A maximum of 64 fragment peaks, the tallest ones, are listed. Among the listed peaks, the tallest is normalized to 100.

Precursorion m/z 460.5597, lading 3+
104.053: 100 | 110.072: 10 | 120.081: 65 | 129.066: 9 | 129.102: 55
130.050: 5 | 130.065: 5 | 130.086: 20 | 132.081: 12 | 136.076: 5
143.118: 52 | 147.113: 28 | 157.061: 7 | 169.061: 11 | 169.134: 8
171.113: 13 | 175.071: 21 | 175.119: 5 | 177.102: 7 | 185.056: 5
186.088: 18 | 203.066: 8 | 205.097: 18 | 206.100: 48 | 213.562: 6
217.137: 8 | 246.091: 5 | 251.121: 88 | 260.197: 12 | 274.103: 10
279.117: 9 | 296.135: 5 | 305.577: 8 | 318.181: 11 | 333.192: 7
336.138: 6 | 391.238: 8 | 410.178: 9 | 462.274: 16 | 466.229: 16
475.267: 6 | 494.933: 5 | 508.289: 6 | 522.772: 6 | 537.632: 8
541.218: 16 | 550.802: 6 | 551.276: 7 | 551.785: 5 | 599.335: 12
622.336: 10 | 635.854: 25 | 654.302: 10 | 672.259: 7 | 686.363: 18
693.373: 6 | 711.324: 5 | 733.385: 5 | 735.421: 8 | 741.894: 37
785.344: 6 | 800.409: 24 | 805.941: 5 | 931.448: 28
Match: MFGLMNSHAMLK, probability 0.99
Elemental formula: C60H98N16O15S3
Precursor error: +0.9 ppm
Matched intensity: 63%
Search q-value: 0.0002
From protein: Basement membrane-specific heparan sulfate proteoglycan core protein (Hspg2, Q05793)
Location: 2481-2492
Observed mass: 1378.657 Da
Matched peaks: 104.05: imm M; 251.12: a2; 120.08: imm F; 129.10: y1-H2O; 143.12: int GL-CO; 931.45: y8; 147.11: y1; 800.41: y7; 130.09: y1-NH3; 686.36: y6; 205.10: int FG; 462.27: y4; 466.23: y8++; 171.11: int GL; 260.20: y2; 599.34: y5; 318.18: int FGL; 110.07: imm H; 410.18: int NSHA; 279.12: b2; 391.24: y3; 177.10: int FG-CO; 551.28: y10++; 336.14: b3; 522.77: y9++; 296.14: int SHA; 246.09: int MN

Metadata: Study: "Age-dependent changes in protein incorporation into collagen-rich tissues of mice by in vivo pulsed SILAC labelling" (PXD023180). Source organism: Mus musculus. Recorded for this sample: treatment: pulsed SILAC heavy lysine diet. enzyme=trypsin. The experiment used HCD for fragmentation.